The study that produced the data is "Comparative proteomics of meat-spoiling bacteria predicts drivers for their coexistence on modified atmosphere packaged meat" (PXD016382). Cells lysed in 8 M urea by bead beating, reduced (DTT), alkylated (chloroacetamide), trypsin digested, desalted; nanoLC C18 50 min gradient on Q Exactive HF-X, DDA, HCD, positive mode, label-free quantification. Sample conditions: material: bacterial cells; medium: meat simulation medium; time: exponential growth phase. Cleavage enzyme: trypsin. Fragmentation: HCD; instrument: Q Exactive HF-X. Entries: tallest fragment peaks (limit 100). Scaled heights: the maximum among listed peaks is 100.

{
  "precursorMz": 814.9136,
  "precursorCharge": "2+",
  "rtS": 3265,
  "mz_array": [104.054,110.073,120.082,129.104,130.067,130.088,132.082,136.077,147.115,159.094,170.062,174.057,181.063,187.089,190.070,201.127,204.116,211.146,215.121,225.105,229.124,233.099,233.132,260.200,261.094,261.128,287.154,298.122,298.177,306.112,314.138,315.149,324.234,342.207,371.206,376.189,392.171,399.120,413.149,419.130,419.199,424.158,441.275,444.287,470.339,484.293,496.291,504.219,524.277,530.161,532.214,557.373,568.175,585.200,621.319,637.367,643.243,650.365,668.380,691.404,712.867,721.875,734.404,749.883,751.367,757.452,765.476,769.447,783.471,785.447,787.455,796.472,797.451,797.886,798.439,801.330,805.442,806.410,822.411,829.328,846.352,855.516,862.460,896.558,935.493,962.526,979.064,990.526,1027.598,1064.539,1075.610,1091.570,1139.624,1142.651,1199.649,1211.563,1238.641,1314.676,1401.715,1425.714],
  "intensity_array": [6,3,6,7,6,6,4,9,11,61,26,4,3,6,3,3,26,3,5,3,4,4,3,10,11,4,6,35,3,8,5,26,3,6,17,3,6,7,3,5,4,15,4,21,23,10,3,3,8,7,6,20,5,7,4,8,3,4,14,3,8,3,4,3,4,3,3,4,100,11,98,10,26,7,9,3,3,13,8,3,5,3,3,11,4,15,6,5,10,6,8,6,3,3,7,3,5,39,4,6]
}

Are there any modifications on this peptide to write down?
Yes. Reportable: deamidation on N3.

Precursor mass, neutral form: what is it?
1627.813 Da, the result of (m/z minus 1.00728) times 2.

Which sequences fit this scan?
{"WQN(+0.98)GDMIPESPILK": 0.99}

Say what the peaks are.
{"y1": 147.115, "y2": 260.200, "y4": 470.339, "y5": 557.373, "y7": 783.471, "y8": 896.558, "y9": 1027.598, "y11": 1199.649, "y12": 1314.676, "y13²⁺": 721.875, "b2": 315.149, "b7": 846.352, "y1-H2O": 129.104, "y1-NH3": 130.088, "y13-NH3": 1425.714, "y13-H2O²⁺": 712.867, "b2-NH3": 298.122, "b3-NH3": 413.149, "b5-NH3": 585.200, "b7-NH3": 829.328, "a2": 287.154, "int(IP)": 211.146, "int(SPI)": 298.177, "int(PES)": 314.138, "int(PIL)": 324.234, "int(N(+0.98)GDM)": 419.130, "int(PESPI)": 524.277, "int(PESPIL)": 637.367, "imm M": 104.054, "imm W": 159.094}

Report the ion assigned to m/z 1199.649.
The ion observed at m/z 1199.649 is y11. It represents the last 11 residues (GDMIPESPILK), charge 1+.